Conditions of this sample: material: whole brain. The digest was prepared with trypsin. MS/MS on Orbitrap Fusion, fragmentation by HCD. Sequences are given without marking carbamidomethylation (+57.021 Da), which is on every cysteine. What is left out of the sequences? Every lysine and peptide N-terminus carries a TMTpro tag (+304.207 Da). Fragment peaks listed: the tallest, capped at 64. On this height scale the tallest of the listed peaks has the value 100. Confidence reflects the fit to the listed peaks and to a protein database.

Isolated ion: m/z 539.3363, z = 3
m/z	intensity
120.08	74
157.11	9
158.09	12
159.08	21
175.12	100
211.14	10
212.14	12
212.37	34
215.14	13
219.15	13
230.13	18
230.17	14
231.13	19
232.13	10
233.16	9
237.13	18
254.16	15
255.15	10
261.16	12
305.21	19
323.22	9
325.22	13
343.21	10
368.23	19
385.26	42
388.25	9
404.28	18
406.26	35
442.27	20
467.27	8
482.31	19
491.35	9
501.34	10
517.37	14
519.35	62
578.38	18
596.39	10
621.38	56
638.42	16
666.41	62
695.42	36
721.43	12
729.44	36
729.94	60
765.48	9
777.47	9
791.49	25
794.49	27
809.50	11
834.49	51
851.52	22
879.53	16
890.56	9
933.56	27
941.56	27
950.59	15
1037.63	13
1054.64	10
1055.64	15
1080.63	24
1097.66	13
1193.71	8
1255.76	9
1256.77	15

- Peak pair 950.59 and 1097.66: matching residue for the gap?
  Gap of 147.07 observed, consistent with residue mass 147.07 for phenylalanine (F).

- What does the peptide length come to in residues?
  The peptide has 12 residues.

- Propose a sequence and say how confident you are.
  TIFVGGVPRPLR, 0.99

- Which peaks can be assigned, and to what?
  120.08 = imm(F); 157.11 = y1-H2O; 158.09 = y1-NH3; 175.12 = y1; 211.14 = int. PL; 233.16 = int. IF-CO; 254.16 = int. PR; 261.16 = int. IF; 305.21 = cleaved tag; 368.23 = y3-NH3; 385.26 = y3; 406.26 = b1; 491.35 = a2; 501.34 = b2-H2O; 519.35 = b2; 621.38 = y5-NH3; 666.41 = b3; 765.48 = b4; 777.47 = y7-NH3; 834.49 = y8-NH3; 851.52 = y8; 879.53 = b6; 933.56 = y9-NH3; 950.59 = y9; 1080.63 = y10-NH3; 1097.66 = y10; 1193.71 = y11-NH3